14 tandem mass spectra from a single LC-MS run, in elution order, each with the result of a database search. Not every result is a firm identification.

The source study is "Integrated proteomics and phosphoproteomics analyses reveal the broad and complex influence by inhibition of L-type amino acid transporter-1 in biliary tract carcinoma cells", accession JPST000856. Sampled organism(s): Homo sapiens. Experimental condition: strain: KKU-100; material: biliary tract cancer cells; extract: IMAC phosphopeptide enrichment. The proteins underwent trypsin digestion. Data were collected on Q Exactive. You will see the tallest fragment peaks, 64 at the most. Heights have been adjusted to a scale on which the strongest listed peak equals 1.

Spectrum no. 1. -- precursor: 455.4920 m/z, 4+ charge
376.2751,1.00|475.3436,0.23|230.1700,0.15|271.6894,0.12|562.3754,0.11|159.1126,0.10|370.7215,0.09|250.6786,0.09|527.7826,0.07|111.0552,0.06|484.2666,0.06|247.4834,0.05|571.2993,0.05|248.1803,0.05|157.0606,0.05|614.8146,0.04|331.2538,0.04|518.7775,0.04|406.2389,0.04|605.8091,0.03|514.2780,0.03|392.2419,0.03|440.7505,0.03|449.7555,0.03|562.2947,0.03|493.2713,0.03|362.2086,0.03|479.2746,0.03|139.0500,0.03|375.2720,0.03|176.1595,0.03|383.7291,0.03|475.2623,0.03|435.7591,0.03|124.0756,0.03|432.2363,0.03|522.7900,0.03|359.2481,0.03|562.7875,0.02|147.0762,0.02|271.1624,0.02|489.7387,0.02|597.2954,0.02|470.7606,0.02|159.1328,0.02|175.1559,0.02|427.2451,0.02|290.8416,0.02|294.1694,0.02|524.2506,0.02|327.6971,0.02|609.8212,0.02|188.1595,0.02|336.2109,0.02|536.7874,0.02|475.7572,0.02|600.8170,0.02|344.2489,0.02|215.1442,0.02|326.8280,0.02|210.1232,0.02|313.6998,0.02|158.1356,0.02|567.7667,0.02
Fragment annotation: 376.2751 (y1 +K(tmt)) | 475.3436 (y2 +V) | 562.3754 (y3 +S) | 271.6894 (b2(2+) +(tmt)-RR) | 336.2109 (b3(2+) +E) | 359.2481 (y1-17) | 327.6971 (b3-17(2+)) | 370.7215 (b4-98(2+)) | 406.2389 (b5-98(2+)) | 449.7555 (b6-98(2+)) | 489.7387 (b6-18(2+)) | 493.2713 (b7-98(2+)) | 536.7874 (b8-98(2+)) | 230.1700 (whole tag)
Peptide: (tmt)-RRES(ph)ASSSSSVK(tmt)
Probability correct: 98%

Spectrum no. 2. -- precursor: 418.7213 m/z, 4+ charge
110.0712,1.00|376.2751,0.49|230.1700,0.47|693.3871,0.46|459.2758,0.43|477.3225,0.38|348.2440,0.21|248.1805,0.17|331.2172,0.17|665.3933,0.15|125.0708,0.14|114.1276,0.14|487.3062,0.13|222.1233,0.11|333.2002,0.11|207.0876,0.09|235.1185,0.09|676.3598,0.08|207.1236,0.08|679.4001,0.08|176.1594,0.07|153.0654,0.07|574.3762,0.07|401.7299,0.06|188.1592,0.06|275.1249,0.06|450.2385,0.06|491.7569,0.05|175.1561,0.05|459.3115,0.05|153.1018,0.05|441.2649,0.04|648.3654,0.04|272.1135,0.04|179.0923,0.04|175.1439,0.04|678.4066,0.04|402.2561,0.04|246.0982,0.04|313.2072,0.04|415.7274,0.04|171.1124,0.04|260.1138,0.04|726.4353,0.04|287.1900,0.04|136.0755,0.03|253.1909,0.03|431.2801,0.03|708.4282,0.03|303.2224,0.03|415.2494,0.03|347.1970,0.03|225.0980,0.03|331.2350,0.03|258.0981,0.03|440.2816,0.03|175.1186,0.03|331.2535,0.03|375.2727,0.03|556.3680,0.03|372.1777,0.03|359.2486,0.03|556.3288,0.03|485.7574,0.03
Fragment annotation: 376.2751 (y1 +K(tmt)) | 477.3225 (y2 +T) | 574.3762 (y3 +P) | 331.2172 (b1 +(tmt)-T) | 459.2758 (b2 +Q) | 556.3288 (b3 +P) | 693.3871 (b4 +H) | 347.1970 (b4(2+)) | 415.7274 (b5(2+) +H) | 359.2486 (y1-17) | 459.3115 (y2-18) | 556.3680 (y3-18) | 441.2649 (b2-18) | 676.3598 (b4-17) | 450.2385 (b6-98(2+)) | 303.2224 (a1) | 431.2801 (a2) | 665.3933 (a4) | 207.1236 (internal PH-28) | 235.1185 (internal PH) | 275.1249 (internal HH) | 372.1777 (internal PHH) | 110.0712 (Imm-H) | 230.1700 (whole tag)
Peptide: (tmt)-TQPHHS(ph)TPTK(tmt)
Probability correct: 75%
Not ruled out: (tmt)-TQPHHST(ph)PTK(tmt) - 25%

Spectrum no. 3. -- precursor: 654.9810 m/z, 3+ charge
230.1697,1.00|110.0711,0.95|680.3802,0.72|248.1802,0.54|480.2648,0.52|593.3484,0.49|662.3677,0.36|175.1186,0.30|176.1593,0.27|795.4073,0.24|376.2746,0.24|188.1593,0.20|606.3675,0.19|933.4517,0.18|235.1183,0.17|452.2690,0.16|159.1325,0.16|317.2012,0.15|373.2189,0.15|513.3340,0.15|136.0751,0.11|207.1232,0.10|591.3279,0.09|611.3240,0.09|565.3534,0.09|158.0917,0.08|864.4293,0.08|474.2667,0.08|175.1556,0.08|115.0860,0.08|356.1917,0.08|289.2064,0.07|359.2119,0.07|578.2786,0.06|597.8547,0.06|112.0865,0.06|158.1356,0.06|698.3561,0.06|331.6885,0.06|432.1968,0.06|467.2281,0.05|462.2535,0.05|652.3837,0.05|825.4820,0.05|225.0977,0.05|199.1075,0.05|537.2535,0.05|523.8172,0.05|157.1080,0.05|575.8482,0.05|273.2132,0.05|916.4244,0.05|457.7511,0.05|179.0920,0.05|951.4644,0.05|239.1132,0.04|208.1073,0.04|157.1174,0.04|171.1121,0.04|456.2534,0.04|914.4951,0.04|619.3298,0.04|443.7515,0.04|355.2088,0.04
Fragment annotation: 175.1186 (y1 +R) | 373.2189 (y3 +PT) | 474.2667 (y4 +T) | 611.3240 (y5 +H) | 698.3561 (y6 +S) | 795.4073 (y7 +P) | 317.2012 (b1 +(tmt)-S) | 480.2648 (b2 +Y) | 593.3484 (b3 +I) | 680.3802 (b4 +S) | 914.4951 (b6 +PH) | 457.7511 (b6(2+)) | 157.1080 (y1-18) | 158.0917 (y1-17) | 355.2088 (y3-18) | 356.1917 (y3-17) | 456.2534 (y4-18) | 864.4293 (y8-98) | 951.4644 (y9-98) | 462.2535 (b2-18) | 662.3677 (b4-18) | 289.2064 (a1) | 452.2690 (a2) | 565.3534 (a3) | 652.3837 (a4) | 171.1121 (internal TP-28) | 199.1075 (internal TP) | 207.1232 (internal PH-28) | 225.0977 (internal HS) | 235.1183 (internal PH) | 239.1132 (internal HT) | 110.0711 (Imm-H) | 112.0865 (Imm-R-17) | 136.0751 (Imm-Y) | 230.1697 (whole tag)
Peptide: (tmt)-SYISPHSS(ph)PSHTPTR
Probability correct: 90%
Not ruled out: (tmt)-SYISPHS(ph)SPSHTPTR - 10%

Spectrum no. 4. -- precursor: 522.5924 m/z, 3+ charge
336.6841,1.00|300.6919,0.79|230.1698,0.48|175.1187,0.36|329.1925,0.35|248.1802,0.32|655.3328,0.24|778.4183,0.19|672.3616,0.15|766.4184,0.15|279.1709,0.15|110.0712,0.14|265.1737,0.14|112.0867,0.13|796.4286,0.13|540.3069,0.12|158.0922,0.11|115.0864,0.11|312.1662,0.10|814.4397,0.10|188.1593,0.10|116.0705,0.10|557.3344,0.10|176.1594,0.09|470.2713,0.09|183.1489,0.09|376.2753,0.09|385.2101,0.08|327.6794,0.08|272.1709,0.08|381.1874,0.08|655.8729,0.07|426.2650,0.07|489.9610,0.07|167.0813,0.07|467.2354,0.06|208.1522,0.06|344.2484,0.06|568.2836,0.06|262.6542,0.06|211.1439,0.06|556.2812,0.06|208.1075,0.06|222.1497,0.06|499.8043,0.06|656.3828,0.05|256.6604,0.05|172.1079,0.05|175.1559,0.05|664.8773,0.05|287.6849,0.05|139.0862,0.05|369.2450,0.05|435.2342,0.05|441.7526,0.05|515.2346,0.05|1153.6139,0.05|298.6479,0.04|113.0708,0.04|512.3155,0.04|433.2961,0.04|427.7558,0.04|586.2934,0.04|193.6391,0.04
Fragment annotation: 175.1187 (y1 +R) | 329.1925 (y3 +PG) | 193.6391 (b1(2+) +(tmt)-R) | 222.1497 (b2(2+) +G) | 557.3344 (b3 +N) | 279.1709 (b3(2+)) | 672.3616 (b4 +D) | 336.6841 (b4(2+)) | 385.2101 (b5(2+) +P) | 441.7526 (b6(2+) +L) | 158.0922 (y1-17) | 312.1662 (y3-17) | 586.2934 (y6-98) | 796.4286 (y8-98) | 426.2650 (b2-17) | 540.3069 (b3-17) | 655.3328 (b4-17) | 327.6794 (b4-18(2+)) | 183.1489 (internal PL-28) | 211.1439 (internal PL) | 112.0867 (Imm-R-17) | 230.1698 (whole tag)
Peptide: (tmt)-RGNDPLTSS(ph)PGR
Probability correct: 65%
Not ruled out: (tmt)-RGNDPLTS(ph)SPGR - 15%; (tmt)-RGNDPLT(ph)SSPGR - 15%

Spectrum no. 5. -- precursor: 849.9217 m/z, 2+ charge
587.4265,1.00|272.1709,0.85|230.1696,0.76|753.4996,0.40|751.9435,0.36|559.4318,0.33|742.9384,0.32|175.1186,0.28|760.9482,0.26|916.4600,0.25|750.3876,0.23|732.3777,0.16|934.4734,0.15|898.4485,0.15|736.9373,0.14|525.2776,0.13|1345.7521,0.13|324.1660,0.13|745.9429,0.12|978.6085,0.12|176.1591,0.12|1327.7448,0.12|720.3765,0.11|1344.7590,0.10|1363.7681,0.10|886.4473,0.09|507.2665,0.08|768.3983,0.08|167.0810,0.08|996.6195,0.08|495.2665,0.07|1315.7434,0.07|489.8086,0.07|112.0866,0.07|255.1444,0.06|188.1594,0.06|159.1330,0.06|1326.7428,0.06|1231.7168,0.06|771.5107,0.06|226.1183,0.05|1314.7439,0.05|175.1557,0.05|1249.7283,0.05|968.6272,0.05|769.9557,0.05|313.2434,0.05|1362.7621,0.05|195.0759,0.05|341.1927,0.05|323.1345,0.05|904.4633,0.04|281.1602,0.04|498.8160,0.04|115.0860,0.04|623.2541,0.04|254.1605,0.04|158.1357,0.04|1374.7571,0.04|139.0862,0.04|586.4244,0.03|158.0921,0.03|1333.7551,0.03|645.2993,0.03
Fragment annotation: 175.1186 (y1 +R) | 272.1709 (y2 +P) | 623.2541 (y5 +PSS(ph)) | 587.4265 (b1 +(tmt)-K(tmt)) | 158.0921 (y1-17) | 254.1605 (y2-18) | 255.1444 (y2-17) | 341.1927 (y3-98) | 525.2776 (y5-98) | 750.3876 (y7-98) | 753.4996 (b3-98) | 978.6085 (b5-98) | 489.8086 (b5-98(2+)) | 559.4318 (a1) | 226.1183 (internal PQ) | 112.0866 (Imm-R-17) | 230.1696 (whole tag)
Peptide: (tmt)-K(tmt)PS(ph)PQPSS(ph)PR
Probability correct: 98%

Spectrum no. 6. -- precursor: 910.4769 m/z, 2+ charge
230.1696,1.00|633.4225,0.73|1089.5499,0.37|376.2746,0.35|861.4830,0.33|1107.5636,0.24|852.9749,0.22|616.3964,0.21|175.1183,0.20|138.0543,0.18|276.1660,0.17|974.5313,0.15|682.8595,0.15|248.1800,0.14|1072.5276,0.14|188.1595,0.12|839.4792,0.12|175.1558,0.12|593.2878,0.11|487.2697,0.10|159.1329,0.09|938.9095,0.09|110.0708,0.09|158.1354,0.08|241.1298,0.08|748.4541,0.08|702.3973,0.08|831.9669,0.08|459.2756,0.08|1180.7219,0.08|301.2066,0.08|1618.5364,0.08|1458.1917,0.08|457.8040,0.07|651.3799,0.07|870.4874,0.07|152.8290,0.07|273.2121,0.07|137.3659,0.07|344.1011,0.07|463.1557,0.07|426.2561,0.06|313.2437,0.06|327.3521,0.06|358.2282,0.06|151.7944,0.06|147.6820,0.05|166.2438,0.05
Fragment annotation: 376.2746 (y1 +K(tmt)) | 633.4225 (y3 +TR) | 748.4541 (y4 +D) | 301.2066 (b1 +(tmt)-A) | 358.2282 (b2 +G) | 487.2697 (b3 +E) | 616.3964 (y3-17) | 974.5313 (b7-98) | 1089.5499 (b8-98) | 273.2121 (a1) | 459.2756 (a3) | 861.4830 (parent-98(2+)) | 230.1696 (whole tag)
Peptide: (tmt)-AGETRFT(ph)DTRK(tmt)
Probability correct: 55%
Not ruled out: (tmt)-AGET(ph)RFTDTRK(tmt) - 45%

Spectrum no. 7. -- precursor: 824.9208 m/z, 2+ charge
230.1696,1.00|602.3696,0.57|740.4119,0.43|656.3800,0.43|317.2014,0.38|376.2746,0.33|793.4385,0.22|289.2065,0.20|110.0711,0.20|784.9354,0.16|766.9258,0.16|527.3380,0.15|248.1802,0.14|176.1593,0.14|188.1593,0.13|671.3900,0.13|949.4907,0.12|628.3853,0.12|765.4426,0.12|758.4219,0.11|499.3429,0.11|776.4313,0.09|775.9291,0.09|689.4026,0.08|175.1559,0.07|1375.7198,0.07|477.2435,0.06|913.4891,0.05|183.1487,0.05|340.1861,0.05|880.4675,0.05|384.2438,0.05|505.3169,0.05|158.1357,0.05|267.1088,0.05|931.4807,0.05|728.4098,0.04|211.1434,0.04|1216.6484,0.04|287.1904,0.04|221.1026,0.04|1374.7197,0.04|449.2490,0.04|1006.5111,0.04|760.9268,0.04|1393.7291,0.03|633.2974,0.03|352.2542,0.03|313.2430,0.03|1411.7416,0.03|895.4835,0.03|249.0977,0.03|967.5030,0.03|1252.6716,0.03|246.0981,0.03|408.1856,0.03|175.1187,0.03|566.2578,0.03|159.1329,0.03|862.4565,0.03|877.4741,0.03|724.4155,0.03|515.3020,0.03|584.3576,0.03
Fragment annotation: 376.2746 (y1 +K(tmt)) | 505.3169 (y2 +E) | 602.3696 (y3 +P) | 317.2014 (b1 +(tmt)-S) | 527.3380 (b3 +PL) | 656.3800 (b4 +E) | 793.4385 (b5 +H) | 880.4675 (b6 +S) | 584.3576 (y3-18) | 671.3900 (y4-98) | 758.4219 (y5-98) | 895.4835 (y6-98) | 862.4565 (b6-18) | 949.4907 (b7-98) | 289.2065 (a1) | 499.3429 (a3) | 628.3853 (a4) | 765.4426 (a5) | 775.9291 (parent-98(2+)) | 183.1487 (internal PL-28) | 211.1434 (internal PL) | 249.0977 (internal EH-18) | 267.1088 (internal EH) | 340.1861 (internal PLE) | 477.2435 (internal PLEH) | 110.0711 (Imm-H) | 230.1696 (whole tag) | 776.4313 (parent-98(2+)+i)
Peptide: (tmt)-SPLEHSS(ph)PEK(tmt)
Probability correct: 95%

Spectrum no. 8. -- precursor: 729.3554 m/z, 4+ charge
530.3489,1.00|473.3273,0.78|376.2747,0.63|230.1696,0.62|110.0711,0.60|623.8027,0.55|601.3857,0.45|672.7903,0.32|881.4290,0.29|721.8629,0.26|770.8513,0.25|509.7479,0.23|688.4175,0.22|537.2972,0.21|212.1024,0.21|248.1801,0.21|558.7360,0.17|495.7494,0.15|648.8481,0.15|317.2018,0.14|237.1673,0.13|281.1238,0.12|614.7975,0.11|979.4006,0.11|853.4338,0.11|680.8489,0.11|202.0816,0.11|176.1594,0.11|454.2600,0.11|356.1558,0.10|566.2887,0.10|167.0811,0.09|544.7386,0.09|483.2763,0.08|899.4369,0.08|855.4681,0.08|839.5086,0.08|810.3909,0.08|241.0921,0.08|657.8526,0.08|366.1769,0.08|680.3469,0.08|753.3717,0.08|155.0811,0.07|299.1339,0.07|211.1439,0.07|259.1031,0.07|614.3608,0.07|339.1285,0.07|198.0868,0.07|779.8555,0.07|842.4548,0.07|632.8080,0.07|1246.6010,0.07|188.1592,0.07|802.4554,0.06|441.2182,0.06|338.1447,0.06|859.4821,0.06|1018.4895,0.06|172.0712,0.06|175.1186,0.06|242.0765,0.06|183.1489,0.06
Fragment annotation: 376.2747 (y1 +K(tmt)) | 473.3273 (y2 +P) | 237.1673 (y2(2+)) | 530.3489 (y3 +G) | 601.3857 (y4 +A) | 688.4175 (y5 +S) | 802.4554 (y6 +N) | 859.4821 (y7 +G) | 317.2018 (b1 +(tmt)-S) | 454.2600 (b2 +H) | 979.4006 (b7) | 558.7360 (b8(2+) +H) | 672.7903 (b10(2+) +LD) | 779.8555 (b12(2+) +IT) | 842.4548 (y7-17) | 537.2972 (b3-98) | 753.3717 (b5-98) | 810.3909 (b6-98) | 881.4290 (b7-98) | 441.2182 (b7-98(2+)) | 1018.4895 (b8-98) | 509.7479 (b8-98(2+)) | 566.2887 (b9-98(2+)) | 1246.6010 (b10-98) | 623.8027 (b10-98(2+)) | 680.3469 (b11-98(2+)) | 770.8513 (b12-18(2+)) | 155.0811 (internal GP) | 172.0712 (internal GN) | 202.0816 (internal NS) | 212.1024 (internal PN) | 241.0921 (internal NSG-18) | 259.1031 (internal NSG) | 281.1238 (internal PNS-18) | 299.1339 (internal PNS) | 356.1558 (internal PNSG) | 366.1769 (internal HLD) | 110.0711 (Imm-H) | 230.1696 (whole tag) | 680.8489 (b11-98(2+)+i)
Peptide: (tmt)-SHT(ph)SEGAHLDITPNSGAAGNSAGPK(tmt)
Probability correct: 70%
Not ruled out: (tmt)-SHTS(ph)EGAHLDITPNSGAAGNSAGPK(tmt) - 30%

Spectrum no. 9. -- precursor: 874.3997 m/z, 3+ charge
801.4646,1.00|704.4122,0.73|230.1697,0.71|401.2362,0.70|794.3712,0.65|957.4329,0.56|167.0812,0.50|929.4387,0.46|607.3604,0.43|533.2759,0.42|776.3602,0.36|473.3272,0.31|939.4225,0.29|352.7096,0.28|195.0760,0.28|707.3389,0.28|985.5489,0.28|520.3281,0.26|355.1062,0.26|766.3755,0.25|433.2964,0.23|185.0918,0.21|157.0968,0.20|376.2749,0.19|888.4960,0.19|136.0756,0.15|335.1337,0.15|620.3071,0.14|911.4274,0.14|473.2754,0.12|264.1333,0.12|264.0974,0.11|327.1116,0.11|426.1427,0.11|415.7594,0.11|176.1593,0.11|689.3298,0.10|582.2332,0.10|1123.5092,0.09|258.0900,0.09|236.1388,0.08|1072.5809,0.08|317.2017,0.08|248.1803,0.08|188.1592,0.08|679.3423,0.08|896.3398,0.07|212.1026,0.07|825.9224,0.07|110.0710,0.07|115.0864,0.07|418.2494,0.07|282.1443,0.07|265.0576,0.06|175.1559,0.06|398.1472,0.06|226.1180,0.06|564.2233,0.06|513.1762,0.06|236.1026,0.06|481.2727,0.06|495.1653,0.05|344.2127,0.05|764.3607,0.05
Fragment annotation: 376.2749 (y1 +K(tmt)) | 433.2964 (y2 +G) | 520.3281 (y3 +S) | 607.3604 (y4 +S) | 704.4122 (y5 +P) | 352.7096 (y5(2+)) | 801.4646 (y6 +P) | 401.2362 (y6(2+)) | 888.4960 (y7 +S) | 985.5489 (y8 +P) | 1072.5809 (y9 +S) | 317.2017 (b1 +(tmt)-S) | 418.2494 (b2 +T) | 533.2759 (b3 +D) | 620.3071 (b4 +S) | 707.3389 (b5 +S) | 794.3712 (b6 +S) | 957.4329 (b7 +Y) | 689.3298 (b5-18) | 776.3602 (b6-18) | 939.4225 (b7-18) | 1123.5092 (b9-98) | 679.3423 (a5) | 766.3755 (a6) | 929.4387 (a7) | 157.0968 (internal SP-28) | 167.0812 (internal SP-18) | 185.0918 (internal SP) | 258.0900 (internal PC(cam)) | 264.1333 (internal PSP-18) | 265.0576 (internal PS(ph)) | 282.1443 (internal PSP) | 136.0756 (Imm-Y) | 230.1697 (whole tag)
Peptide: (tmt)-STDSSSYPS(ph)PC(cam)ASPSPPSSGK(tmt)
Probability correct: 95%
Not ruled out: (tmt)-STDSSSYPSPC(cam)AS(ph)PSPPSSGK(tmt) - 5%

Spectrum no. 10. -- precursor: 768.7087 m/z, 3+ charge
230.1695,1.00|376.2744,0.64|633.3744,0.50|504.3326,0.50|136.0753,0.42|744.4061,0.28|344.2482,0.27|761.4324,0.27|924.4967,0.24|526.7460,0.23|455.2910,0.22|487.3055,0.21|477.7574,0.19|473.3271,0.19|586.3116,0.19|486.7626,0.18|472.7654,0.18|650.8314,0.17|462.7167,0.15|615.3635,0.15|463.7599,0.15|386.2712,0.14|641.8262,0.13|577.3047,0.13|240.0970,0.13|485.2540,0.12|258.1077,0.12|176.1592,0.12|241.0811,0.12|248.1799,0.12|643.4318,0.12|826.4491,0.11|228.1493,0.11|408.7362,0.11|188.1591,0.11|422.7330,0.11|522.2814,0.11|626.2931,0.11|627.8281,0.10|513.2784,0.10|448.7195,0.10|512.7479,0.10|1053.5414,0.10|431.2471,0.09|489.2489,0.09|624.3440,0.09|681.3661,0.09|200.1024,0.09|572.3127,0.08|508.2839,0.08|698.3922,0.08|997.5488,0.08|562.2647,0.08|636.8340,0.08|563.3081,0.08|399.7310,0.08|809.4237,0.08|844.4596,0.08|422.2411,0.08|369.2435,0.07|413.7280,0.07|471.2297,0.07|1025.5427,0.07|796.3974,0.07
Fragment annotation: 376.2744 (y1 +K(tmt)) | 504.3326 (y2 +Q) | 633.3744 (y3 +E) | 761.4324 (y4 +Q) | 924.4967 (y5 +Y) | 1053.5414 (y6 +E) | 386.2712 (b1 +(tmt)-R) | 462.7167 (b5(2+)) | 526.7460 (b6(2+) +Q) | 562.2647 (b7(2+) +A) | 626.2931 (b8(2+) +Q) | 487.3055 (y2-17) | 615.3635 (y3-18) | 744.4061 (y4-17) | 455.2910 (b2-98) | 228.1493 (b2-98(2+)) | 698.3922 (b4-98) | 826.4491 (b5-98) | 413.7280 (b5-98(2+)) | 477.7574 (b6-98(2+)) | 1025.5427 (b7-98) | 513.2784 (b7-98(2+)) | 577.3047 (b8-98(2+)) | 641.8262 (b9-98(2+)) | 200.1024 (internal QA) | 240.0970 (internal QE-18) | 258.1077 (internal QE) | 136.0753 (Imm-Y) | 230.1695 (whole tag)
Peptide: (tmt)-RS(ph)WGQQAQEYQEQK(tmt)
Probability correct: 99%

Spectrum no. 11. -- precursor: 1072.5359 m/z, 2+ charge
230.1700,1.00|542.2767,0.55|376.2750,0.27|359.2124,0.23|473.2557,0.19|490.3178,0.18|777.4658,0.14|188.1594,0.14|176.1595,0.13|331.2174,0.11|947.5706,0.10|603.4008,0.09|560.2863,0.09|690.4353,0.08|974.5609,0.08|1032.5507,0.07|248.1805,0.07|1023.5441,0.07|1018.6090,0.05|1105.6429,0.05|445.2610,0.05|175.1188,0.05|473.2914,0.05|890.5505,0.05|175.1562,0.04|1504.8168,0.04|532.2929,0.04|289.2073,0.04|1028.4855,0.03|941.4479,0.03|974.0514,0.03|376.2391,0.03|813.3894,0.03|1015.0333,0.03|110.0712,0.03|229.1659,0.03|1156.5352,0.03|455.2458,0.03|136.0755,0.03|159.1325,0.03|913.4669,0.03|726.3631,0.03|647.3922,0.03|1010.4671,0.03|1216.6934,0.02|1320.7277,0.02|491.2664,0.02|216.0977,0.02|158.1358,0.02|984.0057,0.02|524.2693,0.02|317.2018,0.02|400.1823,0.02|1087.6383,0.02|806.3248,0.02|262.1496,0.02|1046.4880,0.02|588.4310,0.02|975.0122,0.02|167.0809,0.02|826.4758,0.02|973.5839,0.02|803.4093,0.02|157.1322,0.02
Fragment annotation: 376.2750 (y1 +K(tmt)) | 490.3178 (y2 +N) | 603.4008 (y3 +I) | 690.4353 (y4 +S) | 777.4658 (y5 +S) | 890.5505 (y6 +L) | 947.5706 (y7 +G) | 1018.6090 (y8 +A) | 1105.6429 (y9 +S) | 1320.7277 (y11 +SQ) | 1504.8168 (y13 +PS) | 359.2124 (b1 +(tmt)-E) | 473.2557 (b2 +N) | 473.2914 (y2-17) | 1087.6383 (y9-18) | 455.2458 (b2-18) | 542.2767 (b3-98) | 726.3631 (b5-98) | 806.3248 (b5-18) | 813.3894 (b6-98) | 941.4479 (b7-98) | 1028.4855 (b8-98) | 1156.5352 (b10-98) | 331.2174 (a1) | 445.2610 (a2) | 1023.5441 (parent-98(2+)) | 216.0977 (internal SQ) | 400.1823 (internal PSSQ) | 230.1700 (whole tag)
Peptide: (tmt)-ENS(ph)PSSQSAGLSSINK(tmt)
Probability correct: 95%

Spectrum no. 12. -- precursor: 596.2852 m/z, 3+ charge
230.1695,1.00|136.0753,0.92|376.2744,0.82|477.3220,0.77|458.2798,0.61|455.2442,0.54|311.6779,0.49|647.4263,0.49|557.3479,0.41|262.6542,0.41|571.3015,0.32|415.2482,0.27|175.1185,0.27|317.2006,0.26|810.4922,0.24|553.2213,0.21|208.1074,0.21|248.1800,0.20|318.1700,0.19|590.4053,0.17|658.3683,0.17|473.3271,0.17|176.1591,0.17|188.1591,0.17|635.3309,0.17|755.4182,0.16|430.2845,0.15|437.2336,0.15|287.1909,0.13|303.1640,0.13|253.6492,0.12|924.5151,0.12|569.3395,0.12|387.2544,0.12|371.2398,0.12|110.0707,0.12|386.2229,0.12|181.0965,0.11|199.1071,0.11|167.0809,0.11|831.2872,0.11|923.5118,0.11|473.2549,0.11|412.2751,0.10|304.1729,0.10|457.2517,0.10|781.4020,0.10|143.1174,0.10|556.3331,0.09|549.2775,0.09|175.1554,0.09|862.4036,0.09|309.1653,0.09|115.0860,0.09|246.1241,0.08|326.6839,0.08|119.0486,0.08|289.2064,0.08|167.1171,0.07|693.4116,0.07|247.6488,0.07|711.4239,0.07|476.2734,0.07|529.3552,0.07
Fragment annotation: 376.2744 (y1 +K(tmt)) | 477.3220 (y2 +T) | 590.4053 (y3 +L) | 647.4263 (y4 +G) | 810.4922 (y5 +Y) | 317.2006 (b1 +(tmt)-S) | 287.1909 (y3-17(2+)) | 386.2229 (b2-98) | 553.2213 (b3-98) | 831.2872 (b5-18) | 289.2064 (a1) | 136.0753 (Imm-Y) | 230.1695 (whole tag)
Peptide: (tmt)-SS(ph)S(ph)PTQYGLTK(tmt)
Probability correct: 75%
Not ruled out: (tmt)-SSS(ph)PT(ph)QYGLTK(tmt) - 10%; (tmt)-SS(ph)SPT(ph)QYGLTK(tmt) - 10%

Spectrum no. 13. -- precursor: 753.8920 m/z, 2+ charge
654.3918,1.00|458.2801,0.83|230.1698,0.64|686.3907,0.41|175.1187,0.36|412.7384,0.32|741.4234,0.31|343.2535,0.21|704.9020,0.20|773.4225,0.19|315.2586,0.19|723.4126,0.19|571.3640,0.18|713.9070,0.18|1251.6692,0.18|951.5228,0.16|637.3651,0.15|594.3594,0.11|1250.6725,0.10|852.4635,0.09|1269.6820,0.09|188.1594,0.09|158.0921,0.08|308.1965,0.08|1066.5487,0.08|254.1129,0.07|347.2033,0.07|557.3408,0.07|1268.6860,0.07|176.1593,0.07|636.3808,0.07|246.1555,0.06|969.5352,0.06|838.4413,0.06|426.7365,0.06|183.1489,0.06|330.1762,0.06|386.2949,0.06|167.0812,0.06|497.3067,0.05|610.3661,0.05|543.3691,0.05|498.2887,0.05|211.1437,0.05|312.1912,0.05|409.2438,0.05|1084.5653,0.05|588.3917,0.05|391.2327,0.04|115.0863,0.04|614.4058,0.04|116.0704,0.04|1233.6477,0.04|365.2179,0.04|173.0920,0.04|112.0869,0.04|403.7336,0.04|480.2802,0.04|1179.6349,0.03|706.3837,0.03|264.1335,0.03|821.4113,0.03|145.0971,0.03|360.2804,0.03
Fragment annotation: 175.1187 (y1 +R) | 246.1555 (y2 +A) | 347.2033 (y3 +T) | 557.3408 (y5 +PI) | 654.3918 (y6 +P) | 343.2535 (b1 +(tmt)-L) | 458.2801 (b2 +D) | 571.3640 (b3 +I) | 686.3907 (b4 +D) | 158.0921 (y1-17) | 330.1762 (y3-17) | 636.3808 (y6-18) | 637.3651 (y6-17) | 723.4126 (y7-98) | 838.4413 (y8-98) | 951.5228 (y9-98) | 1066.5487 (y10-98) | 852.4635 (b6-98) | 315.2586 (a1) | 543.3691 (a3) | 704.9020 (parent-98(2+)) | 145.0971 (internal TA-28) | 173.0920 (internal TA) | 183.1489 (internal PI-28) | 211.1437 (internal PI) | 308.1965 (internal PPI) | 312.1912 (internal PIT) | 409.2438 (internal PPIT) | 480.2802 (internal PPITA) | 112.0869 (Imm-R-17) | 230.1698 (whole tag)
Peptide: (tmt)-LDIDS(ph)PPITAR
Probability correct: 99%

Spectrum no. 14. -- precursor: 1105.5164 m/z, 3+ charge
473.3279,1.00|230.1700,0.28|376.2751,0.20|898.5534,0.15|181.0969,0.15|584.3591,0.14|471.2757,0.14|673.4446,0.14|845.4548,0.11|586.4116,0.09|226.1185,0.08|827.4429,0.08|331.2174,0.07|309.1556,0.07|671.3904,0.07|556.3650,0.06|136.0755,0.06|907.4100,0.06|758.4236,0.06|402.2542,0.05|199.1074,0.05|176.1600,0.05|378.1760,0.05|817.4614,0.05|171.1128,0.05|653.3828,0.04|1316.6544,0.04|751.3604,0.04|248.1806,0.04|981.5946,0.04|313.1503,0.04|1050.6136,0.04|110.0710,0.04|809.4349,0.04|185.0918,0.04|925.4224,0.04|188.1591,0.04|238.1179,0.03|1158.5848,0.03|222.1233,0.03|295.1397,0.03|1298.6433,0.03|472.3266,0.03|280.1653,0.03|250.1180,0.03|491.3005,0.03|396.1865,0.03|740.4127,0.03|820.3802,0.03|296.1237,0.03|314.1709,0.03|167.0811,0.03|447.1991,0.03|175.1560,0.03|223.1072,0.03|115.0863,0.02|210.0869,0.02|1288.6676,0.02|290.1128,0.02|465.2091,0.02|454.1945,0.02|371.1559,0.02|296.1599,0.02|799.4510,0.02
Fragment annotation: 376.2751 (y1 +K(tmt)) | 473.3279 (y2 +P) | 586.4116 (y3 +L) | 673.4446 (y4 +S) | 898.5534 (y6 +PQ) | 331.2174 (b1 +(tmt)-T) | 402.2542 (b2 +A) | 981.5946 (y7-98) | 491.3005 (y7-98(2+)) | 471.2757 (b3-98) | 584.3591 (b4-98) | 671.3904 (b5-98) | 751.3604 (b5-18) | 758.4236 (b6-98) | 845.4548 (b7-98) | 925.4224 (b7-18) | 1158.5848 (b10-98) | 1316.6544 (b12-98) | 167.0811 (internal SP-18) | 171.1128 (internal TP-28) | 181.0969 (internal TP-18) | 185.0918 (internal SP) | 199.1074 (internal TP) | 226.1185 (internal PQ) | 295.1397 (internal PQS-18) | 313.1503 (internal PQS) | 371.1559 (internal PSEG) | 136.0755 (Imm-Y) | 230.1700 (whole tag)
Peptide: (tmt)-TAS(ph)ISSSPSEGTPTVGSYGC(cam)T(ph)PQSLPK(tmt)
Probability correct: 95%